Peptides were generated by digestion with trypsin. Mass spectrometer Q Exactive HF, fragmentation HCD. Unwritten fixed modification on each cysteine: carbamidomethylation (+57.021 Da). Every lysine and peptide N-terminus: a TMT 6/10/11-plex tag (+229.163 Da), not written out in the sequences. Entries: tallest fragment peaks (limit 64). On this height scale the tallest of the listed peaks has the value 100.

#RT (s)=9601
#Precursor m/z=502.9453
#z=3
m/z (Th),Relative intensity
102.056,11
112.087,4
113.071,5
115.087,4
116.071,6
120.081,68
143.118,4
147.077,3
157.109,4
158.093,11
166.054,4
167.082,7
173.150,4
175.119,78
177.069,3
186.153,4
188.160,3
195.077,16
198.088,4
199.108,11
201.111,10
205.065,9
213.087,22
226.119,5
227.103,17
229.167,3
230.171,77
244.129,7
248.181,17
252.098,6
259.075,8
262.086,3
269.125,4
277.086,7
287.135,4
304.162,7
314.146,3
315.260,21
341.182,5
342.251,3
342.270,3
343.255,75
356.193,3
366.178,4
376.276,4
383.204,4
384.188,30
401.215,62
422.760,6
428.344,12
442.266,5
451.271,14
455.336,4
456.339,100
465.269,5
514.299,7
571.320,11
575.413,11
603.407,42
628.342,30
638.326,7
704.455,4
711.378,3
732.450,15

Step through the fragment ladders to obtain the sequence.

From precursor m/z 502.9453 and charge 3+, the neutral mass comes to 1505.814 Da.

From the C-terminus, the y series, with water plus one proton (19.018) as its origin:
y1 175.119: +156.101 = R
y2 304.162: +129.043 = E
y3 401.215: +97.053 = P
y4 514.299: +113.084 = L/I
y5 571.320: +57.021 = G
y6 628.342: +57.022 = G
Last y ion to MH+: 878.48 = a gap (residues unknown)

b series, read from the N-terminus, beginning at a proton (1.007):
b1 343.255: +342.248 = L/I with the terminal +229.16
b2 456.339: +113.084 = L/I
b3 603.407: +147.068 = F
b4 732.450: +129.043 = E

Across the two ladders, b 732.450 to the complement of y 628.342: 147.04 = M(+15.99)

The peptide matched here is LLFEM(ox)GGIPER; its mass is calculated as 1505.811 Da. Note that the steps do not separate L from I.

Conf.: almost certain
Fragment ions:
| m/z | ion |
|---|---|
| 102.056 | immonium E |
| 112.087 | immonium R-NH3 |
| 120.081 | immonium F |
| 157.109 | y1-H2O+ |
| 158.093 | y1-NH3+ |
| 175.119 | y1+ |
| 177.069 | int. M(ox)G-CO |
| 199.108 | int. PE-CO |
| 201.111 | y3++ |
| 205.065 | int. M(ox)G |
| 227.103 | int. PE |
| 230.171 | whole tag |
| 259.075 | int. EM(ox)-H2O |
| 262.086 | int. M(ox)GG |
| 277.086 | int. EM(ox) |
| 287.135 | y2-NH3+ |
| 304.162 | y2+ |
| 315.260 | a1+ |
| 343.255 | b1+ |
| 383.204 | y3-H2O+ |
| 384.188 | y3-NH3+ |
| 401.215 | y3+ |
| 428.344 | a2+ |
| 456.339 | b2+ |
| 514.299 | y4+ |
| 571.320 | y5+ |
| 575.413 | a3+ |
| 603.407 | b3+ |
| 628.342 | y6+ |
| 704.455 | a4+ |
| 711.378 | y7-CH4SO+ |
| 732.450 | b4+ |